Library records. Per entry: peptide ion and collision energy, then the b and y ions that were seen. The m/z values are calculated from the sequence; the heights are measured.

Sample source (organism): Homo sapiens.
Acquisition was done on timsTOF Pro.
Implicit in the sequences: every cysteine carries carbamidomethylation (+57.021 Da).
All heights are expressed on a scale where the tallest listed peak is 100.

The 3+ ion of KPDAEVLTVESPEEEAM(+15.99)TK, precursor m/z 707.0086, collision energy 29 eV
* 427.735:71.6 = b8++
* 466.233:41.9 = y4
* 475.710:100.0 = y8++
* 477.269:83.2 = b9++
* 519.226:82.6 = y9++
* 541.262:63.9 = b5
* 541.790:85.2 = b10++
* 585.306:63.2 = b11++
* 595.276:78.7 = y5
* 640.330:91.0 = b6
* 724.318:62.6 = y6
* 753.414:49.0 = b7
* 854.462:43.9 = b8
* 950.414:33.5 = y8
* 953.530:14.8 = b9
* 1037.446:65.2 = y9
* 1082.573:14.8 = b10
* 1169.605:20.6 = b11

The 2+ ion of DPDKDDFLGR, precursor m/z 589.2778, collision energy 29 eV
* 328.114:72.1 = b3
* 345.224:64.0 = y3
* 456.209:68.4 = b4
* 492.293:94.9 = y4
* 571.236:100.0 = b5
* 607.320:70.6 = y5
* 722.347:22.8 = y6
* 850.442:6.6 = y7
* 965.469:53.7 = y8
* 1003.437:50.7 = b9
* 1062.521:44.1 = y9

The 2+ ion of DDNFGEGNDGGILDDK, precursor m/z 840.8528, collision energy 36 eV
* 345.104:100.0 = b3
* 377.167:30.3 = y3
* 490.251:27.1 = y4
* 492.173:34.0 = b4
* 549.194:61.7 = b5
* 603.335:32.4 = y5
* 678.237:17.0 = b6
* 717.378:11.2 = y7
* 735.258:41.0 = b7
* 832.405:47.9 = y8
* 946.448:59.0 = y9
* 1003.469:63.3 = y10
* 1132.512:9.6 = y11
* 1189.533:24.5 = y12
* 1191.455:41.5 = b12
* 1304.539:45.2 = b13
* 1336.602:31.9 = y13
* 1450.645:29.2 = y14

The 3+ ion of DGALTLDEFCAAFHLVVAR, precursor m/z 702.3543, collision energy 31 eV
* 357.177:12.6 = b4
* 444.293:65.7 = y4
* 458.225:44.8 = b5
* 492.293:85.3 = y9++
* 557.377:37.1 = y5
* 645.842:43.4 = y11++
* 686.336:60.8 = b7
* 694.436:23.1 = y6
* 710.364:52.4 = y12++
* 767.877:46.1 = y13++
* 824.419:71.3 = y14++
* 874.943:100.0 = y15++
* 880.919:78.3 = b16++
* 931.485:41.3 = y16++

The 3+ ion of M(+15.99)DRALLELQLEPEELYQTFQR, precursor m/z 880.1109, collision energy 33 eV
* 423.213:47.0 = b7++
* 542.775:44.3 = y8++
* 543.784:100.0 = b9++
* 600.326:24.2 = b10++
* 603.292:21.5 = b5
* 655.822:24.7 = y10++
* 664.848:37.0 = b11++
* 679.352:61.2 = y5
* 716.376:5.9 = b6
* 777.895:80.4 = b13++
* 842.416:19.2 = y6
* 845.419:35.6 = b7
* 897.457:32.0 = y14++
* 958.503:23.7 = b8
* 980.490:14.2 = b16++
* 1084.542:20.1 = y8
* 1086.561:26.0 = b9
* 1199.645:33.3 = b10
* 1310.638:18.7 = y10
* 1328.688:16.4 = b11

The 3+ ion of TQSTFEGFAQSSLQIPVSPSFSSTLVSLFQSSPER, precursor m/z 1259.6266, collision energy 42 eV
* 401.214:77.3 = y3
* 575.278:72.2 = y5
* 703.337:94.8 = y6
* 850.405:87.6 = y7
* 1076.550:100.0 = y20++

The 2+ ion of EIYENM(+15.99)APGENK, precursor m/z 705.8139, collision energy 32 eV
* 243.134:36.4 = b2
* 261.156:43.8 = y2
* 406.197:74.4 = b3
* 447.220:42.0 = y4
* 535.240:65.9 = b4
* 544.273:100.0 = y5
* 615.310:81.2 = y6
* 649.283:48.9 = b5
* 762.345:60.8 = y7
* 796.318:75.6 = b6
* 867.355:34.1 = b7
* 876.388:69.9 = y8
* 964.408:46.0 = b8
* 1005.431:57.4 = y9
* 1150.472:35.8 = b10
* 1168.494:55.7 = y10